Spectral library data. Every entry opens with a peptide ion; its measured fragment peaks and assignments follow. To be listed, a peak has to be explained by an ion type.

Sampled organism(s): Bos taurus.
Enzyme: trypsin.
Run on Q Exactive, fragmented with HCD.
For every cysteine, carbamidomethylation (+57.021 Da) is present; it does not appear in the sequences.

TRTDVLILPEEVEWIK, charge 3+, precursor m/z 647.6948
147.112;7 [y1]
159.092;3 [imm. W]
185.165;6 [internal-VL-CO]
199.107;8 [internal-PE-CO]
213.159;3 [internal-VL]
227.102;10 [internal-PE]
229.118;2 [internal-EV]
260.196;3 [y2]
343.695;4 [b6(2+)]
356.145;10 [internal-PEE]
400.235;3 [b7(2+)]
446.273;16 [y3]
455.213;5 [internal-PEEV]
474.232;7 [b4]
506.258;3 [y8-H2O(2+)]
515.266;55 [y8(2+)]
571.808;7 [y9(2+)]
573.299;17 [b5]
575.318;8 [y4]
584.255;10 [internal-PEEVE]
658.387;3 [a6]
674.391;7 [y5]
686.382;76 [b6]
770.336;15 [internal-PEEVEW]
771.473;15 [a7]
799.466;100 [b7]
803.429;16 [y6]
912.550;36 [b8]
932.469;13 [y7]
1029.525;78 [y8]
1142.618;6 [y9]
Posterior probability: 99%

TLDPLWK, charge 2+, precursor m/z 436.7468
147.113;16 [y1]
159.092;8 [imm. W]
187.144;100 [a2]
197.129;9 [b2-H2O]
215.139;20 [b2]
272.172;5 [y4(2+)]
326.172;10 [internal-LDP]
330.168;4 [b3]
333.191;28 [y2]
446.273;5 [y3]
543.329;59 [y4]
658.356;31 [y5]
771.443;4 [y6]
Posterior probability: 99%

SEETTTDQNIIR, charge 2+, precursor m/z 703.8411
175.118;67 [y1]
189.086;44 [a2]
217.081;100 [b2]
288.202;37 [y2]
346.126;21 [b3]
515.323;21 [y4]
643.388;24 [y5]
758.404;32 [y6]
859.453;45 [y7]
960.492;67 [y8]
1061.552;49 [y9]
1119.483;30 [b10]
1190.581;32 [y10]
Posterior probability: 99%